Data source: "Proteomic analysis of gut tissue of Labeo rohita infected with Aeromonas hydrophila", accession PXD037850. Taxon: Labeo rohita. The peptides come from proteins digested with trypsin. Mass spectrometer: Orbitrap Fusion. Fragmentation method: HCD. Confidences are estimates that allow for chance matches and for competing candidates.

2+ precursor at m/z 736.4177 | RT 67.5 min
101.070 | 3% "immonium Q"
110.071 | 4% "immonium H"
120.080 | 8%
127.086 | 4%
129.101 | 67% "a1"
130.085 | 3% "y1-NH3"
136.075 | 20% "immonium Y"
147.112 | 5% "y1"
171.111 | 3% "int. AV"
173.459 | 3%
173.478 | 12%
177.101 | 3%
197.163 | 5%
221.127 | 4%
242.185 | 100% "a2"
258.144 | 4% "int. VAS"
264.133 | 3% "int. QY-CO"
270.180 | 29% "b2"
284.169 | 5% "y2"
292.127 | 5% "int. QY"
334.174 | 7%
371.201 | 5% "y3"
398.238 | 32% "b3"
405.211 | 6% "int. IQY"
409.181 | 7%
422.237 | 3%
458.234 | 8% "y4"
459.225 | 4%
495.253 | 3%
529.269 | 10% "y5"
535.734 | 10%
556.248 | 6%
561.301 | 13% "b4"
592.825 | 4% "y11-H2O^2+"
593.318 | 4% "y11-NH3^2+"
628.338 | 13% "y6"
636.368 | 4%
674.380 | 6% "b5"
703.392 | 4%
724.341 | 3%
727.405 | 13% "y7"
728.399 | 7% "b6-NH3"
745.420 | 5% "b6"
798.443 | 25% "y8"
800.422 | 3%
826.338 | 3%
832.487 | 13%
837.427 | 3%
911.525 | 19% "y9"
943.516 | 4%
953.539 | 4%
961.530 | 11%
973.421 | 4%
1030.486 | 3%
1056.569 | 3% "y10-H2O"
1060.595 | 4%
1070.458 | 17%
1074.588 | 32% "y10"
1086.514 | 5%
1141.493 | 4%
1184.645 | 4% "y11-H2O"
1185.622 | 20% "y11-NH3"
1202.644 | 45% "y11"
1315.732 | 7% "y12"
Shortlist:
1) (+57.02)-VIQYLAVVASSHK	85%
2) none of these	15%
Modified residues: carbamidomethylation on the N-terminus | Monoisotopic mass: 1470.8195 Da | Error: +0.9 ppm | Share of listed intensity explained: 76% | Cleavages seen: 12 of 12 | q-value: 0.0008 | Observed mass: 1470.821 Da